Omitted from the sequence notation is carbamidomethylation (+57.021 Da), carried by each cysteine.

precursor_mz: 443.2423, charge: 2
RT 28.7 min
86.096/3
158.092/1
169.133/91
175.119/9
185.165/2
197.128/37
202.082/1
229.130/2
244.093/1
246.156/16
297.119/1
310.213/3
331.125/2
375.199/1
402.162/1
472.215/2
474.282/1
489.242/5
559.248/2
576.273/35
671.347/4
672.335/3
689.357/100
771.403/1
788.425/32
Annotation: 175.119 is y1 +R; 246.156 is y2 +A; 375.199 is y3 +E; 489.242 is y4 +N; 576.273 is y5 +S; 689.357 is y6 +L; 788.425 is y7 +V; 197.128 is b2 +PV; 310.213 is b3 +L; 158.092 is y1-NH3; 229.130 is y2-NH3; 472.215 is y4-NH3; 559.248 is y5-NH3; 671.347 is y6-H2O; 672.335 is y6-NH3; 771.403 is y7-NH3; 169.133 is a2; 202.082 is int. SN; 244.093 is int. NE; 331.125 is int. SNE; 402.162 is int. SNEA; 86.096 is L/I immonium
Top candidate: PVLSNEAR (confidence 0.99)
Chemical formula: C37H64N12O13; Monoisotopic mass: 884.4716 Da; Explained intensity: 99%; Backbone bonds with an ion: 7 of 7; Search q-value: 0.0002; Termini: one end was not made by the enzyme

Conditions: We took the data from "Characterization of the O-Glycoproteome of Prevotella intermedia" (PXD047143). The material is from Prevotella intermedia ATCC 25611 = DSM 20706. Proteolysis was carried out with trypsin. Mass spectrometer: Orbitrap Fusion Lumos.